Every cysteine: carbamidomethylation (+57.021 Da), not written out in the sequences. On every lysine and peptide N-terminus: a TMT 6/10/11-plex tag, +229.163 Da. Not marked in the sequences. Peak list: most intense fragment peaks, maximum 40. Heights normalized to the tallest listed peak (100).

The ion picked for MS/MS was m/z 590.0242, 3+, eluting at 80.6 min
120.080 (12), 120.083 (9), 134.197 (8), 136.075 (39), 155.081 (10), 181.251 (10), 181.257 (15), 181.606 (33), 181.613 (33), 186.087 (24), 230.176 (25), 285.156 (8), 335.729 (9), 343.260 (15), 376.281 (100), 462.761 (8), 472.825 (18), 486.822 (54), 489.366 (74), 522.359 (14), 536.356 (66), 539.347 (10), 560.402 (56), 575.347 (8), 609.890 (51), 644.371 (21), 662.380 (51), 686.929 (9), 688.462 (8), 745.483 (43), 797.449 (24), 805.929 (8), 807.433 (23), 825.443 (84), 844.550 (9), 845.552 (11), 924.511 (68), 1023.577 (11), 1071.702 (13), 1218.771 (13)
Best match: IMTSYVVGQALK - 99%
Chemical formula: C75[13C]8H140N16[15N]2O21S; Precursor error: +7.8 ppm; Share of listed intensity explained: 60%; Cleavages seen: 10 of 11; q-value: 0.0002; Taxon: Escherichia coli; Measured neutral mass: 1767.051 Da; Residues the ladder does not order: M2-T3
Peak identities:
immonium Y: 136.075
internal-GQ: 186.087
internal-VGQ: 285.156
b1: 343.260
y1: 376.281
y2: 489.366
y3: 560.402
b3: 575.347
b4-H2O: 644.371
b4: 662.380
y4: 688.462
y5: 745.483
a5: 797.449
b5-H2O: 807.433
b5: 825.443
y6: 844.550
b6: 924.511
b7: 1023.577

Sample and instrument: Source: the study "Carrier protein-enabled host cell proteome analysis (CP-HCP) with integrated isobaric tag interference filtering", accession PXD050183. Source species: Escherichia coli. Conditions of this sample: strain: DH5-alpha; material: cell lysate digest; medium: LB broth. The digest was prepared with trypsin. MS2 spectra: HCD, acquired on Orbitrap Fusion.